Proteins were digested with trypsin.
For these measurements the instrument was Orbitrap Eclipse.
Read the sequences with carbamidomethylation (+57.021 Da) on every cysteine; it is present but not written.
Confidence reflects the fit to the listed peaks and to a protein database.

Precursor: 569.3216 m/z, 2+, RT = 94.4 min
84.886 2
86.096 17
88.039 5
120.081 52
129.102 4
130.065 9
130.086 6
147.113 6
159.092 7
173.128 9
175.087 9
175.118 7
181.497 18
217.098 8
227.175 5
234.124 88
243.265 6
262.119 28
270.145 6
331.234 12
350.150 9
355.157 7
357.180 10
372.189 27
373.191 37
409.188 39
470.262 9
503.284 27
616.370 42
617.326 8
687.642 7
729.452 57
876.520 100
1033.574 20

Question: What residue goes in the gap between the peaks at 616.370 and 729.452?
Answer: The difference is 113.082, which corresponds to leucine or isoleucine (L/I), residue mass 113.084.

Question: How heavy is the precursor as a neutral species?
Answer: In daltons, 1136.629, from (m/z − 1.00728) × 2.

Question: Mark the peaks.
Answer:
y1 +K	147.11
y3 +AL	331.23
y5 +GD	503.28
y6 +L	616.37
y7 +L	729.45
y8 +F	876.52
b2 +NF	262.12
b3 +F	409.19
y1-H2O	129.10
y1-NH3	130.09
a2	234.12
int LL	227.18
int LGDA	357.18
imm(L/I)	86.10
imm(D)	88.04
imm(F)	120.08

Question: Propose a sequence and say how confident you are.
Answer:
1. NFFLLGDALK | 99%

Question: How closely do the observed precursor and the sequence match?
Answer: We calculate m/z 569.3188, so the error is +5.0 ppm.

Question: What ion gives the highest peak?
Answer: At m/z 876.520: y8, corresponding to the last 8 residues (FLLGDALK), charge 1+.

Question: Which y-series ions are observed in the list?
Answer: y1, y3, y5, y6, y7 and y8.

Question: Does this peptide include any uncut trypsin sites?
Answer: Missed cleavages: none.